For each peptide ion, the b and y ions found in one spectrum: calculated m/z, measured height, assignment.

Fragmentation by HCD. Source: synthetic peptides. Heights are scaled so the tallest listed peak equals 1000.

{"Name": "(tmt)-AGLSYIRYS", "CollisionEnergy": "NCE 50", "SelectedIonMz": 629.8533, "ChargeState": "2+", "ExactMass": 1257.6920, "data": {"106.05": [10, "y1"], "269.11": [80, "y2"], "301.21": [270, "b1"], "358.23": [470, "b2"], "425.21": [60, "y3"], "471.31": [690, "b3"], "538.30": [60, "y4"], "558.34": [1000, "b4"], "701.36": [30, "y5"], "721.41": [200, "b5"], "834.49": [40, "b6"]}}

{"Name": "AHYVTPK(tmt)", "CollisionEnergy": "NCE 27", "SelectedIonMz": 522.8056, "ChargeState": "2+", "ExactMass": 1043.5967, "data": {"209.10": [1000, "b2"], "372.17": [680, "b3"], "376.28": [90, "y1"], "471.24": [250, "b4"], "473.33": [800, "y2"], "487.29": [200, "y6++"], "572.28": [190, "b5"], "574.38": [520, "y3"], "673.44": [530, "y4"], "836.51": [720, "y5"]}}

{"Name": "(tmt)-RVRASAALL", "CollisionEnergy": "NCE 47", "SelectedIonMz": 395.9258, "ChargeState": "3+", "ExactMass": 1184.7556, "data": {"132.10": [907, "y1"], "193.64": [105, "b1++"], "243.17": [12, "b2++"], "245.19": [70, "y2"], "321.22": [291, "b3++"], "356.74": [186, "b4++"], "387.26": [58, "y4"], "400.26": [1000, "b5++"], "435.78": [768, "b6++"], "471.30": [58, "b7++"], "485.34": [116, "b2"], "799.51": [93, "b5"], "870.55": [105, "b6"], "941.58": [12, "b7"]}}

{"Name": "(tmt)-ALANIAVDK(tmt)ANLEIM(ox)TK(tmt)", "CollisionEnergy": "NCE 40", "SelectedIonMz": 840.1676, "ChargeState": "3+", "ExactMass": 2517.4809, "data": {"301.21": [1000, "b1"], "376.28": [850, "y1"], "414.29": [660, "b2"], "477.32": [340, "y2"], "485.33": [480, "b3"], "599.37": [930, "b4"], "624.36": [70, "y3"], "677.93": [220, "b9++"], "712.46": [460, "b5"], "713.45": [330, "b10++"], "737.44": [30, "y4"], "761.46": [60, "y9++"], "770.47": [360, "b11++"], "783.49": [400, "b6"], "827.01": [160, "b12++"], "866.49": [30, "y5"], "882.56": [210, "b7"], "891.53": [370, "b13++"], "948.07": [90, "b14++"], "997.59": [290, "b8"]}}

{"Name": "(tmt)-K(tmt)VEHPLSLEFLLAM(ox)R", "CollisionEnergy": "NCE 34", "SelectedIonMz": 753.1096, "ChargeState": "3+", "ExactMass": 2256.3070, "data": {"175.12": [270, "y1"], "294.22": [110, "b1++"], "343.75": [110, "b2++"], "393.19": [20, "y3"], "408.27": [920, "b3++"], "476.80": [1000, "b4++"], "506.28": [30, "y4"], "525.33": [260, "b5++"], "581.87": [290, "b6++"], "587.43": [280, "b1"], "604.84": [30, "y10++"], "619.36": [30, "y5"], "625.39": [170, "b7++"], "681.93": [90, "b8++"], "686.50": [170, "b2"], "746.45": [520, "b9++"], "766.43": [60, "y6"], "815.54": [520, "b3"], "819.98": [240, "b10++"], "876.53": [120, "b11++"], "895.47": [50, "y7"], "933.07": [30, "b12++"], "952.60": [370, "b4"], "968.59": [20, "b13++"], "1008.55": [30, "y8"], "1095.59": [70, "y9"], "1208.67": [30, "y10"], "1305.72": [40, "y11"]}}

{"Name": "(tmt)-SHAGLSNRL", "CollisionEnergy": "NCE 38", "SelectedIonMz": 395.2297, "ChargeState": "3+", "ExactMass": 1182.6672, "data": {"132.10": [40, "y1"], "227.63": [1000, "b2++"], "263.15": [240, "b3++"], "288.20": [60, "y2"], "291.66": [360, "b4++"], "317.20": [770, "b1"], "402.25": [110, "y3"], "454.26": [1000, "b2"], "489.28": [880, "y4"], "525.30": [80, "b3"], "582.32": [220, "b4"], "602.36": [170, "y5"], "659.38": [610, "y6"], "730.42": [170, "y7"]}}

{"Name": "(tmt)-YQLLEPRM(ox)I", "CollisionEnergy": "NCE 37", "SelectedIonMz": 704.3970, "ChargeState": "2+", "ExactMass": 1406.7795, "data": {"279.14": [38, "y2"], "393.23": [295, "b1"], "521.29": [436, "b2"], "532.29": [308, "y4"], "565.33": [244, "b7++"], "634.38": [474, "b3"], "638.85": [38, "b8++"], "747.46": [436, "b4"], "774.42": [26, "y6"], "876.50": [1000, "b5"], "887.50": [26, "y7"], "973.56": [13, "b6"]}}

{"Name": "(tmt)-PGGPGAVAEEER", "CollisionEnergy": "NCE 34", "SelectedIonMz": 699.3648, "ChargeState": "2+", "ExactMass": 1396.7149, "data": {"175.12": [1000, "y1"], "304.16": [880, "y2"], "327.22": [30, "b1"], "384.24": [290, "b2"], "433.20": [350, "y3"], "441.27": [400, "b3"], "538.32": [10, "b4"], "562.25": [70, "y4"], "595.34": [330, "b5"], "633.28": [140, "y5"], "666.38": [870, "b6"], "732.35": [110, "y6"], "765.45": [540, "b7"], "803.39": [80, "y7"], "836.48": [360, "b8"], "860.41": [90, "y8"], "957.46": [330, "y9"], "965.53": [350, "b9"], "1014.49": [220, "y10"], "1071.51": [340, "y11"], "1094.57": [270, "b10"]}}

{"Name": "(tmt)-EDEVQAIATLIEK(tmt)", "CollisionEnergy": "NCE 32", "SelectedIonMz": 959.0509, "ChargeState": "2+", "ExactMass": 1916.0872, "data": {"359.21": [340, "b1"], "376.28": [940, "y1"], "474.24": [920, "b2"], "505.32": [740, "y2"], "603.28": [790, "b3"], "618.40": [550, "y3"], "702.35": [720, "b4"], "731.49": [330, "y4"], "830.41": [770, "b5"], "832.53": [530, "y5"], "901.45": [960, "b6"], "903.57": [1000, "y6"], "1014.53": [790, "b7"], "1016.66": [430, "y7"], "1085.57": [400, "b8"], "1087.69": [420, "y8"], "1186.62": [230, "b9"], "1215.75": [350, "y9"], "1299.70": [130, "b10"], "1314.82": [170, "y10"], "1412.78": [160, "b11"], "1443.86": [220, "y11"], "1541.83": [140, "b12"], "1558.89": [100, "y12"]}}

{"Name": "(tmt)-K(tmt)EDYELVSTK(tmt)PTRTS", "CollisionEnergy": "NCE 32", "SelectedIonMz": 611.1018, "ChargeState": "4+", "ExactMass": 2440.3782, "data": {"207.10": [15, "y2"], "294.22": [46, "b1++"], "358.74": [123, "b2++"], "363.20": [15, "y3"], "416.25": [723, "b3++"], "497.78": [62, "b4++"], "510.31": [31, "y7++"], "553.82": [92, "y8++"], "561.30": [138, "y5"], "562.31": [292, "b5++"], "603.36": [92, "y9++"], "618.85": [231, "b6++"], "627.70": [400, "b10+++"], "659.90": [123, "y10++"], "668.38": [108, "b7++"], "693.74": [31, "b12+++"], "711.90": [46, "b8++"], "724.42": [46, "y11++"], "762.42": [1000, "b9++"], "805.95": [338, "y12++"], "863.46": [46, "y13++"]}}

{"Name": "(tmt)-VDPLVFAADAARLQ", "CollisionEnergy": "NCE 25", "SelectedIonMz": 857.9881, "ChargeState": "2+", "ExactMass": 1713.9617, "data": {"444.27": [1000, "b2"], "558.34": [286, "y5"], "784.95": [143, "b13++"], "1271.71": [428, "y12"]}}

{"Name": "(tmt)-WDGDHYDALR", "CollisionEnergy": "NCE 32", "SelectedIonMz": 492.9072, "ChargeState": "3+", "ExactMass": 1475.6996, "data": {"175.12": [260, "y1"], "288.20": [40, "y2"], "359.24": [350, "y3"], "387.70": [270, "y6++"], "416.25": [30, "b1"], "420.70": [300, "b5++"], "445.21": [30, "y7++"], "473.72": [150, "y8++"], "474.27": [510, "y4"], "502.23": [30, "b6++"], "531.28": [290, "b2"], "559.74": [260, "b7++"], "588.30": [70, "b3"], "595.26": [90, "b8++"], "637.33": [790, "y5"], "651.80": [20, "b9++"], "703.32": [1000, "b4"], "774.39": [50, "y6"], "840.38": [90, "b5"], "946.44": [20, "y8"], "1061.46": [40, "y9"]}}